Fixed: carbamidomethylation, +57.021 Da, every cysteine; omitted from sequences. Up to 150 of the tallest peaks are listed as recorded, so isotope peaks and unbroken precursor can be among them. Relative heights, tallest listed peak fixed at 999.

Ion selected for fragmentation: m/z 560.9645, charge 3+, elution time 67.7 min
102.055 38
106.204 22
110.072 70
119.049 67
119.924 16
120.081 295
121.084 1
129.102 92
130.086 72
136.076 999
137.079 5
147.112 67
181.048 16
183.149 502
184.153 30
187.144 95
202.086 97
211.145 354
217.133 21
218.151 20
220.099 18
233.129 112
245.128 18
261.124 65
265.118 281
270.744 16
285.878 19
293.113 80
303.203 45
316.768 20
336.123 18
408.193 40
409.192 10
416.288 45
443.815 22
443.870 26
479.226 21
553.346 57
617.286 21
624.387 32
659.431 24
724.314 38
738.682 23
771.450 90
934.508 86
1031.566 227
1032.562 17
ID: YEPLFPYFAHLGVK
Assignment confidence: confident, 99%
Other contenders: none
Mods: none; Calculated monoisotopic mass: 1679.8712 Da; Precursor mass error: +0.3 ppm; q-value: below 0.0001; Neutral mass: 1679.872 Da; Residues whose order the peaks leave open: Y1-E2, P3-F5, G12-V13
What each peak is: {"102.055": "imm. E", "110.072": "imm. H", "120.081": "imm. F", "121.084": "imm. F isotope", "129.102": "y_1-H2O", "130.086": "y_1-NH3", "136.076": "imm. Y", "137.079": "imm. Y isotope", "147.112": "y_1", "183.149": "internal-PL-CO", "184.153": "internal-PL-CO isotope", "211.145": "internal-PL", "217.133": "internal-FP-CO", "233.129": "internal-PY-CO", "245.128": "internal-FP", "261.124": "internal-PY", "265.118": "a_2", "293.113": "b_2", "303.203": "y_3", "408.193": "internal-FPY", "416.288": "y_4", "479.226": "internal-PYFA", "553.346": "y_5", "624.387": "y_6", "771.450": "y_7", "934.508": "y_8", "1031.566": "y_9", "1032.562": "y_9 isotope"}

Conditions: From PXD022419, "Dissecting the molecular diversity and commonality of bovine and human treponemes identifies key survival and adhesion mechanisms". Conditions of this sample: material: cell pellet. The protein sample was treated with trypsin for digestion. Spectra from Q Exactive.